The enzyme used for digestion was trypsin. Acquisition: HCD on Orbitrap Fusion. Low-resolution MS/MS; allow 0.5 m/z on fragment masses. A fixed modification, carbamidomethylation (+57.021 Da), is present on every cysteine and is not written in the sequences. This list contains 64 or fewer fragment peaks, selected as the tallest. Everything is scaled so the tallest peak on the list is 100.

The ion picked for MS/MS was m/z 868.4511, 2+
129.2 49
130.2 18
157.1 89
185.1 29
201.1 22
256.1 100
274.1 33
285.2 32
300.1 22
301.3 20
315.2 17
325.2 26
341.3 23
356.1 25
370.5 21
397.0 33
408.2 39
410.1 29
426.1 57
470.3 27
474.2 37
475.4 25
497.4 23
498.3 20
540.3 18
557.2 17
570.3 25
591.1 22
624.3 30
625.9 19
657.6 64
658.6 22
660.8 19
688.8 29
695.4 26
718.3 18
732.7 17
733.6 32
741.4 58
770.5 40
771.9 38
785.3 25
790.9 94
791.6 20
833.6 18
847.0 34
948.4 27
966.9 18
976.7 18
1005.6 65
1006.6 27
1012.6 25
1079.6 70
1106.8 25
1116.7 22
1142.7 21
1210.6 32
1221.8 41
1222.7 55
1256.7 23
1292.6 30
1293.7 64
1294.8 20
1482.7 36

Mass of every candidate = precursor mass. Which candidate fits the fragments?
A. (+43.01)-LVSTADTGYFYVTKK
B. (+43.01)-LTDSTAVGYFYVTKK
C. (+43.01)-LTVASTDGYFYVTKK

Option A. Matches (b and y ions) = 10 for A, 6 for B and 7 for C.

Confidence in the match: 90%
Fragment annotation:
ion	m/z
y6	785.3
y7	948.4
y8	1005.6
y10	1221.8
y11	1292.6
y14++	790.9
b1	157.1
b2	256.1
b3-H2O	325.2
b5-H2O	497.4
a3	315.2
a1 or y1-H2O	129.2
y8 isotope	1006.6